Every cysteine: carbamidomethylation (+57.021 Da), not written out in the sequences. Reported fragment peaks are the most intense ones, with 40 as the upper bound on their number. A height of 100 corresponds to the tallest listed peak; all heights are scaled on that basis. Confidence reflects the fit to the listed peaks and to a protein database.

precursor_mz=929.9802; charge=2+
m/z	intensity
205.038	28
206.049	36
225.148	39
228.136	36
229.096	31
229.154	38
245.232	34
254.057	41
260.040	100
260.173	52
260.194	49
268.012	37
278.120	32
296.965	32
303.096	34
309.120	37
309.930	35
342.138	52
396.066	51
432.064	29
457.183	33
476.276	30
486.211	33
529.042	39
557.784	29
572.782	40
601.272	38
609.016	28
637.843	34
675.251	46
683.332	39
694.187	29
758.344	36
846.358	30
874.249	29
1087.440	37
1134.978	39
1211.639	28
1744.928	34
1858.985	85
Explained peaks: no ion series assigned
Possible sequences: no peptide assigned
Observed mass: 1857.946 Da

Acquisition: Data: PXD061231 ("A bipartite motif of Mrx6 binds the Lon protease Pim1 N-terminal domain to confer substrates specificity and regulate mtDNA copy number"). Taxonomy: Saccharomyces cerevisiae. Proteolytic enzyme: trypsin. Mass spectrometer: impact II. Multiply charged fragments may be listed at their singly charged m/z, since the data were charge-deconvoluted.